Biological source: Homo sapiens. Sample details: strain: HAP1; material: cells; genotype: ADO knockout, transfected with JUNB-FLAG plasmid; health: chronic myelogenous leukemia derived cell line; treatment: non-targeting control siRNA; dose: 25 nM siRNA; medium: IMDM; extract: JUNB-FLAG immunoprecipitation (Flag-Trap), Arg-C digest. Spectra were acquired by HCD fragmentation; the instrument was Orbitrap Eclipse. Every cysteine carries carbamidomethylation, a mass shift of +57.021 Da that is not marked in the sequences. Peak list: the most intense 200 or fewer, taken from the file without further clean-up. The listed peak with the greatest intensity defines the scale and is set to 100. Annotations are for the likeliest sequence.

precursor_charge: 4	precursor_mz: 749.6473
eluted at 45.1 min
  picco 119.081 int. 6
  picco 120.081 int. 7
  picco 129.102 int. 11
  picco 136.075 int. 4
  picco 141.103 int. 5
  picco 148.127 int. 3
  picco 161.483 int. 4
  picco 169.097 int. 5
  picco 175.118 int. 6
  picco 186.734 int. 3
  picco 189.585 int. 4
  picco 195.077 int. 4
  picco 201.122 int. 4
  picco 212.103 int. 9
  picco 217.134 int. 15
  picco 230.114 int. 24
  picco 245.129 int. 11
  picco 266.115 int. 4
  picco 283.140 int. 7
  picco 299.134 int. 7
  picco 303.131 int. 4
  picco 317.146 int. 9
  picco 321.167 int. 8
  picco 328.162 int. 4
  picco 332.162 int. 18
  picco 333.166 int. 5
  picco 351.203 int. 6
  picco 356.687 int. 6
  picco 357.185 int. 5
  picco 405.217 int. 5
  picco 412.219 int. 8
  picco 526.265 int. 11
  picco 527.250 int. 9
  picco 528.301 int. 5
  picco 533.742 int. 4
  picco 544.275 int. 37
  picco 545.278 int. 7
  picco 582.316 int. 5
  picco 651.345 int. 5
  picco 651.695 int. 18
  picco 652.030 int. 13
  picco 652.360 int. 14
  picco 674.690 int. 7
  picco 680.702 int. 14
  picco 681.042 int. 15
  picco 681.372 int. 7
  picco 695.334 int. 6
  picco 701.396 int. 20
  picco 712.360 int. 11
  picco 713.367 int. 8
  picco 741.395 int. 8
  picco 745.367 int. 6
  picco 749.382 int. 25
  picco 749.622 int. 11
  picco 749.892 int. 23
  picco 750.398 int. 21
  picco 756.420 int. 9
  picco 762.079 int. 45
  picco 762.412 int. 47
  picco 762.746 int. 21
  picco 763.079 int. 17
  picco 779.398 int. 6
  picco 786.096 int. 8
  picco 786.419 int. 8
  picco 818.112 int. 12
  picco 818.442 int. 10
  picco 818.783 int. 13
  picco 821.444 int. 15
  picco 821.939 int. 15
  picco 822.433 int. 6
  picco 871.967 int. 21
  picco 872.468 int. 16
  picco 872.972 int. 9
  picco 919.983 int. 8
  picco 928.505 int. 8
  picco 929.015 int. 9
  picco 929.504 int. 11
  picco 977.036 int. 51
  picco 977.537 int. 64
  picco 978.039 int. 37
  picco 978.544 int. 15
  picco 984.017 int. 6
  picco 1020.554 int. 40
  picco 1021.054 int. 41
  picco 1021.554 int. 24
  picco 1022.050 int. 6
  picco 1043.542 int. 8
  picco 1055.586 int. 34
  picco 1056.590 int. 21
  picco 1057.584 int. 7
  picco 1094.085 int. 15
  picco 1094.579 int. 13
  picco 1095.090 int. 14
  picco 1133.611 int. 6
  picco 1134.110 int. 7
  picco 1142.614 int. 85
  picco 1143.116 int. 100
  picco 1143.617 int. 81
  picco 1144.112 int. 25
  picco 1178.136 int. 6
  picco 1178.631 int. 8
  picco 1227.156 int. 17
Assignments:
ion	m/z
y1 +R	175.118
y6	701.396
y6²⁺	351.203
y9 +PEK	1055.586
y9²⁺	528.301
y14²⁺	821.444
y15²⁺ +T	871.967
y16²⁺ +L	928.505
y17²⁺ +P	977.036
y17³⁺	651.695
y18²⁺ +S	1020.554
y18³⁺	680.702
y19²⁺ +F	1094.085
y20²⁺ +P	1142.614
y20³⁺	762.079
y21²⁺ +A	1178.136
y22³⁺ +P	818.112
b2 +TQ	230.114
b3 +S	317.146
b5 +LN	544.275
b7 +PA	712.360
y20-H2O²⁺	1133.611
b2-H2O	212.103
b3-H2O	299.134
b4-H2O	412.219
b5-H2O	526.265
b5-NH3	527.250
b7-NH3	695.334
int(PA-CO)	141.103
int(PA)	169.097
int(SL)	201.122
int(PF-CO)	217.134
int(PF)	245.129
int(NPA)	283.140
int(AQQ)	328.162
int(PFS)	332.162
immonium F	120.081
int(PFS) isotope	333.166
b5 isotope	545.278
y17³⁺ isotope	652.030
y17³⁺ 2nd isotope	652.360
y18³⁺ isotope	681.042
y18³⁺ 2nd isotope	681.372
b7 isotope	713.367
y20³⁺ isotope	762.412
y20³⁺ 2nd isotope	762.746
y20³⁺ 3rd isotope	763.079
y22³⁺ isotope	818.442
y22³⁺ 2nd isotope	818.783
y14²⁺ isotope	821.939
y15²⁺ isotope	872.468
y15²⁺ 2nd isotope	872.972
y16²⁺ isotope	929.015
y17²⁺ isotope	977.537
y17²⁺ 2nd isotope	978.039
y17²⁺ 3rd isotope	978.544
y18²⁺ isotope	1021.054
y18²⁺ 2nd isotope	1021.554
y18²⁺ 3rd isotope	1022.050
y9 isotope	1056.590
y9 2nd isotope	1057.584
y19²⁺ isotope	1094.579
y19²⁺ 2nd isotope	1095.090
y20-H2O²⁺ isotope	1134.110
y20²⁺ isotope	1143.116
y20²⁺ 2nd isotope	1143.617
y20²⁺ 3rd isotope	1144.112
y21²⁺ isotope	1178.631
Candidate peptides: {"TQSLNPAPFSPLTAQQMKPEKPSTLQR": "99%"}
Modifications: none
Theoretical neutral mass: 2994.5597 Da
Intensity explained: 83%
Backbone bonds with an ion: 14 of 26
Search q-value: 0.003
Source protein: Afadin (AFDN, P55196)
Neutral mass: 2994.560 Da
Residues the ladder does not order: T1-Q2, L4-N5, A14-K18, P19-K21, P22-Q26